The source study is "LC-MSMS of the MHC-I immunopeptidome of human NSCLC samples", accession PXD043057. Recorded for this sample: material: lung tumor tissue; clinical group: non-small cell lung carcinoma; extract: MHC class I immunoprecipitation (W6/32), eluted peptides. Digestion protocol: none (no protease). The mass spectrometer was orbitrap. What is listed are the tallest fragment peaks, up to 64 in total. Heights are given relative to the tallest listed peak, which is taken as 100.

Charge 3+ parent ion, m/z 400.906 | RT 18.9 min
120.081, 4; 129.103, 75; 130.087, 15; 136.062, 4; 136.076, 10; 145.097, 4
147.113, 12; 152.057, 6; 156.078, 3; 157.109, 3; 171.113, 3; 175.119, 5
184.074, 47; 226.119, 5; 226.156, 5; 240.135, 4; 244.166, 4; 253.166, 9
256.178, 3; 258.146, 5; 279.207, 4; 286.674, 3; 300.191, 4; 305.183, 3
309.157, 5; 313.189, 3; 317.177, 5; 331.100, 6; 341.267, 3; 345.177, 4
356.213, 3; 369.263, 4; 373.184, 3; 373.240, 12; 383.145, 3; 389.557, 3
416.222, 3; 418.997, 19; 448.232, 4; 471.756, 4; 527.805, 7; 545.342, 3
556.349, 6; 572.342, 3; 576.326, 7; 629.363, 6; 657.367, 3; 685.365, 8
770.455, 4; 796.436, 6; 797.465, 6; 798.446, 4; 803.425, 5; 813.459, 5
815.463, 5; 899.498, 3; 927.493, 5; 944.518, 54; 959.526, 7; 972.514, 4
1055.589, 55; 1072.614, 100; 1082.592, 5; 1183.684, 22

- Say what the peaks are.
  147.113 → y1 +K
545.342 → y4 +LRE
803.425 → y6 +EE
959.526 → y7 +R
1072.614 → y8 +L
527.805 → b8^2
129.103 → y1-H2O
130.087 → y1-NH3
258.146 → y2-H2O
471.756 → y7-NH3^2
1055.589 → y8-NH3

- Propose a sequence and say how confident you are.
  KLREELREK
Chance of being right: 0.98

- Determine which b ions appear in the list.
  b8.

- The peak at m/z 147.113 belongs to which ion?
  Ion y1 is the peak at m/z 147.113: the last residue (K), charge 1+.

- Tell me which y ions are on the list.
  y1, y4, y6, y7 and y8.